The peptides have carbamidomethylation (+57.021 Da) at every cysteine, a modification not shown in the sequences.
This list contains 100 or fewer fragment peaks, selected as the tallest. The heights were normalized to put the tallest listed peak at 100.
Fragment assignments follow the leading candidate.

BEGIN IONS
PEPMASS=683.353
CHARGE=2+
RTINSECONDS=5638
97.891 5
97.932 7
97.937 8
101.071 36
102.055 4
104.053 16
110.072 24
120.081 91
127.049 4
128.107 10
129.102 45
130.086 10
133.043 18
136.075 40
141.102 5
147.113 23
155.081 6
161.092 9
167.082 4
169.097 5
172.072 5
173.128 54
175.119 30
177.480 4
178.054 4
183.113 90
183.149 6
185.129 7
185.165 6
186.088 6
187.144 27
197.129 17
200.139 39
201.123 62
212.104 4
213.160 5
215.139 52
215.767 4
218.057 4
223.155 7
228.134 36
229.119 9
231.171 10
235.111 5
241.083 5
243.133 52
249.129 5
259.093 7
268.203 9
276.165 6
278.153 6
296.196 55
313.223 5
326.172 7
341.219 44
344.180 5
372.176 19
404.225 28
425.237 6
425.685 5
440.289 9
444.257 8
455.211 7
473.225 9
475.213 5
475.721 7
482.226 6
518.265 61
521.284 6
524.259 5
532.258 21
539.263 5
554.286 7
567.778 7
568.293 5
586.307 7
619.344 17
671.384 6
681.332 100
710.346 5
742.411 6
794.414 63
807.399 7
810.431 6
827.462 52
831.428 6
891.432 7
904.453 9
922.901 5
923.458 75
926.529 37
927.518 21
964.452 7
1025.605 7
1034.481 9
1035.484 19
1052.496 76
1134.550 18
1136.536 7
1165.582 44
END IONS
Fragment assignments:
m/z 175.119: y1 +R
m/z 276.165: y2 +T
m/z 404.225: y4 +GA
m/z 518.265: y5 +N
m/z 681.332: y6 +Y
m/z 794.414: y7 +L
m/z 923.458: y8 +E
m/z 1052.496: y9 +E
m/z 1165.582: y10 +L
m/z 201.123: b2 +VT
m/z 1034.481: y9-H2O
m/z 183.113: b2-H2O
m/z 296.196: b3-H2O
m/z 425.237: b4-H2O
m/z 554.286: b5-H2O
m/z 173.128: a2
m/z 172.072: NG internal
m/z 187.144: TL-CO internal
m/z 197.129: TL-H2O internal
m/z 215.139: TL internal
m/z 241.083: EE-H2O internal
m/z 243.133: LE internal
m/z 259.093: EE internal
m/z 326.172: TLE-H2O internal
m/z 344.180: TLE internal
m/z 372.176: LEE internal
m/z 473.225: TLEE internal
m/z 102.055: imm. E
m/z 136.075: imm. Y
Matches:
- VTLEELYNGATR (prob. 0.99)
Molecular formula: C59H96N16O21
Matched intensity: 53%
Bond coverage: 9 of 11
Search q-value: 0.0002
Taxon: Nematostella vectensis
Observed mass: 1364.691 Da
Order not shown by the fragments: V1-T2, G9-A10

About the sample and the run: Biological source: Nematostella vectensis. The digest was prepared with trypsin. Fragmentation by HCD; spectra measured on Q Exactive.